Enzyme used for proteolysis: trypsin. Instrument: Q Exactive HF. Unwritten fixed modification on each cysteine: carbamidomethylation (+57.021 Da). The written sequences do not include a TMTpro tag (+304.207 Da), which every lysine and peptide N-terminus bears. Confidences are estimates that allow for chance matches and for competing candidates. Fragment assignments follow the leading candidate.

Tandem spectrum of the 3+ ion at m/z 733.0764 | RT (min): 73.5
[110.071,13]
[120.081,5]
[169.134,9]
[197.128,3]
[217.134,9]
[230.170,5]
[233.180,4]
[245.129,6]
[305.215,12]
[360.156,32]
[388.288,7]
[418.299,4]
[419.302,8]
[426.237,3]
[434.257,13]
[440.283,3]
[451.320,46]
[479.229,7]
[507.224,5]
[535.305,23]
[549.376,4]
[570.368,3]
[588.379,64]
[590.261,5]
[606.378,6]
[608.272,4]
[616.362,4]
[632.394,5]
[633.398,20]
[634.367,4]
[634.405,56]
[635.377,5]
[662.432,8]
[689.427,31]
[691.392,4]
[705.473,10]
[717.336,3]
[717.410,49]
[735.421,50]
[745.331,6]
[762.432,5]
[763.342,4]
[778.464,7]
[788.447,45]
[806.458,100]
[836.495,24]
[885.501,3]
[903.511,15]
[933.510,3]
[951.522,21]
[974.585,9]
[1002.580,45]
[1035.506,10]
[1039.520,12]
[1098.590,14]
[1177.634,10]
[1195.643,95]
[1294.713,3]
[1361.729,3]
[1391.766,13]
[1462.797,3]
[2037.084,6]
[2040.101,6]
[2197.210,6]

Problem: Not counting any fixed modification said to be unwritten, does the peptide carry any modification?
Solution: No, there is none to report.

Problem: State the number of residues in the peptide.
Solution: The peptide is 14 residues long.

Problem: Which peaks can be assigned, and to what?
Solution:
451.32  y1
588.38  y2
689.43  y3
836.50  y4
951.52  y5
1098.59  y6
1195.64  y7
1294.71  y8
1391.77  y9
1462.80  y10
434.26  b1
535.31  b2
634.37  b3
735.42  b4
806.46  b5
903.51  b6
1002.58  b7
1361.73  b10
570.37  y2-H2O
933.51  y5-H2O
1177.63  y7-H2O
616.36  b3-H2O
717.41  b4-H2O
788.45  b5-H2O
885.50  b6-H2O
606.38  a3
778.46  a5
974.59  a7
2197.21  parent
169.13  int PV-CO
197.13  int PV
217.13  int PF-CO
245.13  int PF
360.16  int PFD
507.22  int PFDF
608.27  int PFDFT
745.33  int PFDFTH
110.07  imm(H)
120.08  imm(F)
305.22  whole tag

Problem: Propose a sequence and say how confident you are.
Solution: ETVTAPVPFDFTHK, probability 0.99

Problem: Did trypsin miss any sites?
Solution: Missed cleavages: none.

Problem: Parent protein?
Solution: Elongation factor G, mitochondrial (Gfm1, Q07803), residues 527 to 540.

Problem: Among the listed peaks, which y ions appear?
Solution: y1, y2, y3, y4, y5, y6, y7, y8, y9 and y10.